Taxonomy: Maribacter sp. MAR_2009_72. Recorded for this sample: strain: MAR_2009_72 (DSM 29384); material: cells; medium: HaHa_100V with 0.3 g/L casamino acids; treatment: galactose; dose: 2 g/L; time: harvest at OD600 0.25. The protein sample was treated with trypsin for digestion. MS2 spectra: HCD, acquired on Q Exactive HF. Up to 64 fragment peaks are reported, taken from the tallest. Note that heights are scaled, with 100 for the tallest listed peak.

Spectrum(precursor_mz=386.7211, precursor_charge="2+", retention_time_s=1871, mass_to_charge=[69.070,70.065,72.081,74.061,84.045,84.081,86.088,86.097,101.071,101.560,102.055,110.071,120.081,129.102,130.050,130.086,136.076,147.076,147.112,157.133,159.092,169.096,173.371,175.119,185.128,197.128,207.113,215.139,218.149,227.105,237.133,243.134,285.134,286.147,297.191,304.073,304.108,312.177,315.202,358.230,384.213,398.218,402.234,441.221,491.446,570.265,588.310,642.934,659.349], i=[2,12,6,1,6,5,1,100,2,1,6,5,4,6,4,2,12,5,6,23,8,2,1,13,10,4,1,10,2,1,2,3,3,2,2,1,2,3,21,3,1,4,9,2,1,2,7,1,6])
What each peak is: 147.112: y1 +K, 218.149: y2 +A, 315.202: y3 +P, 402.234: y4 +S, 588.310: y5 +W, 659.349: y6 +A, 185.128: b2 +LA, 129.102: y1-H2O, 130.086: y1-NH3, 297.191: y3-H2O, 286.147: y5-NH3²⁺, 157.133: a2, 169.096: int PA, 70.065: imm P, 84.081: imm K-NH3, 86.097: imm L/I, 159.092: imm W
Assignment: LAWSPAK, 99%
Molecular formula: C37H57N9O9 | Calculated mass: 771.4279 Da | Error: -0.4 ppm | Explained intensity: 66% | Bond coverage: 6 of 6